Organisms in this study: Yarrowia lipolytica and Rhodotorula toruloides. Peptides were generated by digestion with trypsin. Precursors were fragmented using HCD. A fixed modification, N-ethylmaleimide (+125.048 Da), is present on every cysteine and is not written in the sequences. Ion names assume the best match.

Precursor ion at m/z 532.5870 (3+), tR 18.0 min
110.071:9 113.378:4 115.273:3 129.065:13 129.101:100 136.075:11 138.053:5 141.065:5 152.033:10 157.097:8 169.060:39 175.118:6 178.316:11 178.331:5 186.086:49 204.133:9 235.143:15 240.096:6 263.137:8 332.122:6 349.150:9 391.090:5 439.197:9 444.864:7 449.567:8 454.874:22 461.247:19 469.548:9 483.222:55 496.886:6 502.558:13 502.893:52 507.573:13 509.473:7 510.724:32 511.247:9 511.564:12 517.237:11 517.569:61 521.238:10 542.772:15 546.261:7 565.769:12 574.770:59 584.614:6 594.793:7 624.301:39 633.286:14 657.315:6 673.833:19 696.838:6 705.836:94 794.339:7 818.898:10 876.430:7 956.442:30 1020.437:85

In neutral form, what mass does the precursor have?
1594.739 Da, from (m/z − 1.00728) × 3.

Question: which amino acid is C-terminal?
Arginine, written R.

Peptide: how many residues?
It contains 14 residues.

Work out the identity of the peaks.
- y1, 175.118
- y4, 461.247
- y7, 794.339
- y9, 1020.437
- y9++, 510.724
- y10++, 574.770
- y11++, 624.301
- y12++, 705.836
- b2, 186.086
- b3, 349.150
- y9-CH4SO, 956.442
- y10-CH4SO++, 542.772
- y10-H2O++, 565.769
- y12-CH4SO++, 673.833
- y12-H2O++, 696.838
- b2-NH3, 169.060
- b3-NH3, 332.122
- int. AG, 129.065
- int. YV-CO, 235.143
- int. YV, 263.137
- imm. Y, 136.075

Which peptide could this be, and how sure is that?
GQYVKPEDM[Oxidation]AGTQR 99%

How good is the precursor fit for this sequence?
A theoretical m/z of 532.5876 puts the error at -1.1 ppm.